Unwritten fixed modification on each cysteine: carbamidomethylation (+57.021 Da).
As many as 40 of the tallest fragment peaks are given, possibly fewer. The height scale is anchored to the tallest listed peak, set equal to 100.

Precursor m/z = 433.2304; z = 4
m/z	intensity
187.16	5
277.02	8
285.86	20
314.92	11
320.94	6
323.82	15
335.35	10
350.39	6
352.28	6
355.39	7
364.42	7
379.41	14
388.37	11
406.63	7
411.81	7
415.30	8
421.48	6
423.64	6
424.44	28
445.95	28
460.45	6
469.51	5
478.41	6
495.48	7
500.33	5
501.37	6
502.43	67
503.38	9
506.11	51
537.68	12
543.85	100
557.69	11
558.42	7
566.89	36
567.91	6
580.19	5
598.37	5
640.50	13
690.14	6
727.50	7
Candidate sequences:
1) TLHVFELDEEKLEK | 0.99
Modified residues: none
Molecular formula: C78H124N18O26
Theoretical neutral mass: 1728.8934 Da
Mass error: -0.5 ppm
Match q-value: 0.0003
Protein's organism: Magallana gigas
Order taken from the database: E10-K14
Ions assigned:
187.16	5	a2
277.02	8	n/a
285.86	20	n/a
314.92	11	n/a
320.94	6	n/a
323.82	15	y5^2
335.35	10	y8^3
350.39	6	n/a
352.28	6	b3
355.39	7	n/a
364.42	7	n/a
379.41	14	n/a
388.37	11	y6^2
406.63	7	n/a
411.81	7	n/a
415.30	8	n/a
421.48	6	n/a
423.64	6	n/a
424.44	28	n/a
445.95	28	y7^2
460.45	6	n/a
469.51	5	n/a
478.41	6	b8^2
495.48	7	n/a
500.33	5	n/a
501.37	6	n/a
502.43	67	y8^2
503.38	9	n/a
506.11	51	y12^3
537.68	12	n/a
543.85	100	y13^3
557.69	11	n/a
558.42	7	n/a
566.89	36	y9^2
567.91	6	n/a
580.19	5	n/a
598.37	5	b5
640.50	13	y10^2
690.14	6	y11^2
727.50	7	b6

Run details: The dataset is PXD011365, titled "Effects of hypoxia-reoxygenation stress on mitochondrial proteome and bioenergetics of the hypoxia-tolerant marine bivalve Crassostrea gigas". Source organism: Magallana gigas. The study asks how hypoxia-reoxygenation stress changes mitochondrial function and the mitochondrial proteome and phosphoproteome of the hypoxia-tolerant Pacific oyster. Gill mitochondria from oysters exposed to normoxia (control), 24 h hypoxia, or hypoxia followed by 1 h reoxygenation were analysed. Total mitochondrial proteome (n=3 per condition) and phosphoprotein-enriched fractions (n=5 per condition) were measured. Recorded for this sample: material: gill mitochondria; extract: phosphoprotein-enriched mitochondrial proteins. The peptides result from digestion with trypsin. Acquired with CID fragmentation. The fragment scans are low resolution (about ±0.5 m/z).